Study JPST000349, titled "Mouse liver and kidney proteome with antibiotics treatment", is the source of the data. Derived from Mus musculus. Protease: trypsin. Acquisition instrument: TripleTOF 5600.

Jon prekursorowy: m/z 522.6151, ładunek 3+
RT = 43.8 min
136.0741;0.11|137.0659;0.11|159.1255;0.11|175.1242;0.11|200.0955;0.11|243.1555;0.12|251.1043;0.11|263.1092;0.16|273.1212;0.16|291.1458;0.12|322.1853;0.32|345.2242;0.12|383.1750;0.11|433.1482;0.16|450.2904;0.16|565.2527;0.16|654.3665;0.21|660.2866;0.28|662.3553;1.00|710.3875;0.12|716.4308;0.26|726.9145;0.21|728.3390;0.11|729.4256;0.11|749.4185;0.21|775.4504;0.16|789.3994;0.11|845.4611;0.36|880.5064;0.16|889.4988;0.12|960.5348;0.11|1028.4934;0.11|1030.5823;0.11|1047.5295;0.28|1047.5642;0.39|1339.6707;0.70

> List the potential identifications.
LLYESANIPDFRK
Match confidence: 99%
Close rivals: none

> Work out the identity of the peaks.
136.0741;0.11 imm. Y|137.0659;0.11 unassigned|159.1255;0.11 unassigned|175.1242;0.11 unassigned|200.0955;0.11 unassigned|243.1555;0.12 unassigned|251.1043;0.11 unassigned|263.1092;0.16 unassigned|273.1212;0.16 SAN internal|291.1458;0.12 unassigned|322.1853;0.32 unassigned|345.2242;0.12 unassigned|383.1750;0.11 unassigned|433.1482;0.16 unassigned|450.2904;0.16 y3+|565.2527;0.16 unassigned|654.3665;0.21 unassigned|660.2866;0.28 unassigned|662.3553;1.00 y5+|710.3875;0.12 unassigned|716.4308;0.26 unassigned|726.9145;0.21 unassigned|728.3390;0.11 unassigned|729.4256;0.11 unassigned|749.4185;0.21 unassigned|775.4504;0.16 y6+|789.3994;0.11 unassigned|845.4611;0.36 unassigned|880.5064;0.16 unassigned|889.4988;0.12 y7+|960.5348;0.11 y8+|1028.4934;0.11 unassigned|1030.5823;0.11 unassigned|1047.5295;0.28 unassigned|1047.5642;0.39 y9+|1339.6707;0.70 y11+

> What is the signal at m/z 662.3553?
The signal at m/z 662.3553 is annotated y5+: the last 5 residues (PDFRK), charge 1+.

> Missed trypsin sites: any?
Count: 1. Location: after R12.